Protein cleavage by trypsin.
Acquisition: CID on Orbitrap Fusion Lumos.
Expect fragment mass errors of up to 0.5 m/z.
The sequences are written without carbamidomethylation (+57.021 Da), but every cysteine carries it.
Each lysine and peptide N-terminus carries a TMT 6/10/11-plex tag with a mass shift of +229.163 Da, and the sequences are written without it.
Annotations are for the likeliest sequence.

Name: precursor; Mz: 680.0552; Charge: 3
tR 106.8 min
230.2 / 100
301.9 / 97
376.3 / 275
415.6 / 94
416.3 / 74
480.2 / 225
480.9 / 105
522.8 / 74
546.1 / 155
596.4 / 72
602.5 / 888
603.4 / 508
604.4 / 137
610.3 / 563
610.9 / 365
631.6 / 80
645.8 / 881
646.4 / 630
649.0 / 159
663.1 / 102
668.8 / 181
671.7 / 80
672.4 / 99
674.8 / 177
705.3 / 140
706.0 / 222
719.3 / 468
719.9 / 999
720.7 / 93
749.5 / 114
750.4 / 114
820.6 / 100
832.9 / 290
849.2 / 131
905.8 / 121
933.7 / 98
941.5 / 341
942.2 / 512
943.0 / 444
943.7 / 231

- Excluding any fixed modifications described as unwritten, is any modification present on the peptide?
  Negative.

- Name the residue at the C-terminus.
  Residue: lysine (K).

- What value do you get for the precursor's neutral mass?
  That works out to 2037.144 Da: (m/z − 1.00728) × 3.

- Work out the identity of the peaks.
  301.9 -> y3^2+, 376.3 -> y1, 415.6 -> b3^2+, 480.2 -> b4^2+, 596.4 -> y8-18^2+, 602.5 -> y3, 610.3 -> b6^2+, 645.8 -> b7^2+, 719.3 -> b8^2+, 749.5 -> y4, 820.6 -> y5

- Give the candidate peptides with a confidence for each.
  IKEEMEAFPEK (secure)

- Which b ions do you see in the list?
  b3, b4, b6, b7 and b8.

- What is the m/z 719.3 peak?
  m/z 719.3 is labelled b8^2+, which refers to the first 8 residues (IKEEMEAF), charge 2+.

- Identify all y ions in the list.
  y1, y3, y4 and y5.